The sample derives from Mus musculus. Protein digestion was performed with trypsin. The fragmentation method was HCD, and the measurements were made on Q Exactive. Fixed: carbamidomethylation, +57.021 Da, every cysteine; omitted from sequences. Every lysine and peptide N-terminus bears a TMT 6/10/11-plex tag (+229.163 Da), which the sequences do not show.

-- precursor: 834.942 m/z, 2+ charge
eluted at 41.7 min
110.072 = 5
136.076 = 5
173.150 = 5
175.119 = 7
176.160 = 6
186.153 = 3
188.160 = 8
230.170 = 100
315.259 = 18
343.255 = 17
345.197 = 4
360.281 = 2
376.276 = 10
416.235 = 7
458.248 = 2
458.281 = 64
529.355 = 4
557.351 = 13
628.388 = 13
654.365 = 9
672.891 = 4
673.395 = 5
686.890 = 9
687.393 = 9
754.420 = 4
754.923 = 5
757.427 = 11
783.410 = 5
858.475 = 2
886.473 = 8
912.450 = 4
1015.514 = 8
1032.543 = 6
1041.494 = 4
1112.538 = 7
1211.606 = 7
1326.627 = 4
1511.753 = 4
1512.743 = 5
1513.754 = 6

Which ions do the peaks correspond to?
654.365 y3, 783.410 y4, 912.450 y5, 1041.494 y6, 1112.538 y7, 1211.606 y8, 1326.627 y9, 343.255 b1, 458.281 b2, 557.351 b3, 628.388 b4, 757.427 b5, 886.473 b6, 1015.514 b7, 686.890 b8^2+, 315.259 a1, 529.355 a3, 858.475 a6, 136.076 immonium Y, 230.170 tag ion, 687.393 b8^2+ 13C

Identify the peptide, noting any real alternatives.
{"IDVAEEEKYD": "99%"}

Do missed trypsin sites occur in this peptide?
The peptide has 1, after K8.

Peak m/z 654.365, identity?
The peak at m/z 654.365 belongs to y3, i.e. the last 3 residues (KYD), charge 1+.